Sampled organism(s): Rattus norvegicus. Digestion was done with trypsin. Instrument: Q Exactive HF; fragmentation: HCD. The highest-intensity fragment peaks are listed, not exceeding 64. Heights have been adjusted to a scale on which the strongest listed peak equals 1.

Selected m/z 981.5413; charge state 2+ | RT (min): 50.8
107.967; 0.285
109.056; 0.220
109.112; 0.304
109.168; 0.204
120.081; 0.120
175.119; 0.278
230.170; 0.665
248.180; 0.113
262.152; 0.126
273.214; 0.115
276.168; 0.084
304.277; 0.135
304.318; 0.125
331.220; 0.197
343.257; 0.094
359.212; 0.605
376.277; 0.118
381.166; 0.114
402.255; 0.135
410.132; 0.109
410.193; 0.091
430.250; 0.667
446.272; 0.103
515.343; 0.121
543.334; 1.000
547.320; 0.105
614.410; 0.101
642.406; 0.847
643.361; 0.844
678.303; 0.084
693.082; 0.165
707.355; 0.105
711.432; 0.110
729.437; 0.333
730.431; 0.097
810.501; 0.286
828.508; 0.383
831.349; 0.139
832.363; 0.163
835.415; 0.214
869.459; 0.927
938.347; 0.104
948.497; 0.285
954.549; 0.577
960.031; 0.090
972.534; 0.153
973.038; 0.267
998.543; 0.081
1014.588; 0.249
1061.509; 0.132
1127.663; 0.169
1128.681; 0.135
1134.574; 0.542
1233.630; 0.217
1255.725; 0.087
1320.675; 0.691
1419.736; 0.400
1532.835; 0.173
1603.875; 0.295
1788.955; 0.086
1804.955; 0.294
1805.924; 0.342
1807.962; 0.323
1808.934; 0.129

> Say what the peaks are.
175.119 y1, 230.170 intact tag, 262.152 y2, 331.220 a1, 359.212 b1, 402.255 a2, 430.250 b2, 446.272 y4, 515.343 a3, 543.334 b3, 547.320 y5, 614.410 a4, 642.406 b4, 707.355 y6, 711.432 b5-H2O, 729.437 b5, 810.501 b6-H2O, 828.508 b6, 835.415 y7, 948.497 y8, 972.534 precursor-H2O^2+, 973.038 precursor-NH3^2+, 1014.588 b7, 1127.663 b8, 1134.574 y9, 1233.630 y10, 1255.725 b9, 1320.675 y11, 1419.736 y12, 1532.835 y13, 1603.875 y14

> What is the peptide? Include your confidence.
(+229.16)-EALVSVWLQC(+57.02)TAISR, 0.99

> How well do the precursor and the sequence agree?
Compared with the calculated m/z (981.5376), the error amounts to +3.7 ppm.

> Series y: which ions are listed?
y1, y2, y4, y5, y6, y7, y8, y9, y10, y11, y12, y13 and y14.

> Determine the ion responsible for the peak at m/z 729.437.
For m/z 729.437, the assignment is b5: the first 5 residues (EALVS), charge 1+.

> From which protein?
Carboxypeptidase E (Cpe, P15087), residues 61 to 75.